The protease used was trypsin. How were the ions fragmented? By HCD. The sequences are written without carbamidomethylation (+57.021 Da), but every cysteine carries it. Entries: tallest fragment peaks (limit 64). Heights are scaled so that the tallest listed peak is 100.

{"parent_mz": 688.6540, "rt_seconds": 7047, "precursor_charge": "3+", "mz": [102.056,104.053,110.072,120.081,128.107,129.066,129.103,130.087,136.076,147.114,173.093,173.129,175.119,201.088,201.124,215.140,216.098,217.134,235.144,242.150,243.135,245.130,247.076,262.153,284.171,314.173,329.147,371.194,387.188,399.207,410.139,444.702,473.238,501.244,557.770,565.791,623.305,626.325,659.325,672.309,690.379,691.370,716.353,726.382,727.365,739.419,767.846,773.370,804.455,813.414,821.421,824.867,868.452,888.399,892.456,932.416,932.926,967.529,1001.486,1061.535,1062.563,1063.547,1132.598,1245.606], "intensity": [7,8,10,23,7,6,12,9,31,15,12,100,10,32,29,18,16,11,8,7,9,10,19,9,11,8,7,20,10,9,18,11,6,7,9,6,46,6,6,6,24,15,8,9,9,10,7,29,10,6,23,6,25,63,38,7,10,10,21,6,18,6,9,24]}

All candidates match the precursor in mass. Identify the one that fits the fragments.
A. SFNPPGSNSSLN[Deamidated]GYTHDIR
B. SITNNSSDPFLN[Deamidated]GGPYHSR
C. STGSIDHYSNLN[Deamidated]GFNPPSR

Choice B (SITNNSSDPFLN[Deamidated]GGPYHSR).

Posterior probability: 0.99
Fragment ions: 173.129 [a2+]; 888.399 [y8+]; 623.305 [y11++]; 136.076 [imm Y]; 201.124 [b2+]; 773.370 [y7+]; 1245.606 [y11+]; 120.081 [imm F]; 1001.486 [y9+]; 215.140 [internal IT]; 216.098 [internal TN]; 217.134 [internal PF-CO]; 444.702 [y8++]; 175.119 [y1+]; 110.072 [imm H]; 245.130 [internal PF]; 387.188 [y7++]; 932.926 [y17++ M+1]; 399.207 [y3+]; 262.153 [y2+]; 716.353 [y6+]; 767.846 [y14++]; 932.416 [y17++]; 501.244 [y9++]; 473.238 [internal DPFL]; 672.309 [y12-NH3++]; 824.867 [y15++]; 659.325 [y5+]